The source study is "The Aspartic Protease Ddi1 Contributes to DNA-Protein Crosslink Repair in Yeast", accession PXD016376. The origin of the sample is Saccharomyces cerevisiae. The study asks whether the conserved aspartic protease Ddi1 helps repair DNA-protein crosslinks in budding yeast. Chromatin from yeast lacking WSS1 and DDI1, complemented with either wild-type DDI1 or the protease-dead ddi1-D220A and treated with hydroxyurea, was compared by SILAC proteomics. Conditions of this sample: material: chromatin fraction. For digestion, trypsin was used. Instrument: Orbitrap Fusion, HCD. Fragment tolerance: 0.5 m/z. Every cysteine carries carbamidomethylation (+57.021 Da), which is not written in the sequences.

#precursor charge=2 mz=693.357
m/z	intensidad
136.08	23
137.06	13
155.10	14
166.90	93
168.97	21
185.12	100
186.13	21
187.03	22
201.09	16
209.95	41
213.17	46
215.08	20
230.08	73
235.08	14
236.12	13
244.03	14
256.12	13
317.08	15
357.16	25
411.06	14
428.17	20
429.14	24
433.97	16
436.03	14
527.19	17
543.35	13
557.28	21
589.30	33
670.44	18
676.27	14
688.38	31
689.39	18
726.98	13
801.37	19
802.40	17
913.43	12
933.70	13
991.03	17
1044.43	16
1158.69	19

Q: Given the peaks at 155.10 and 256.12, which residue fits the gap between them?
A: Subtraction gives 101.02, which matches the residue mass of threonine (T) (101.05).

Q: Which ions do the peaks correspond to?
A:
* 155.10 = y1
* 256.12 = y2
* 357.16 = y3
* 428.17 = y4
* 557.28 = y5
* 688.38 = y6
* 801.37 = y7
* 1044.43 = y9
* 213.17 = b2
* 913.43 = y8-NH3
* 185.12 = a2
* 689.39 = y6 isotope

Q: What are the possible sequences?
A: LVENELMEATTK(+8.01), probability 0.99

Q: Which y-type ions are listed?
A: y1, y2, y3, y4, y5, y6, y7 and y9.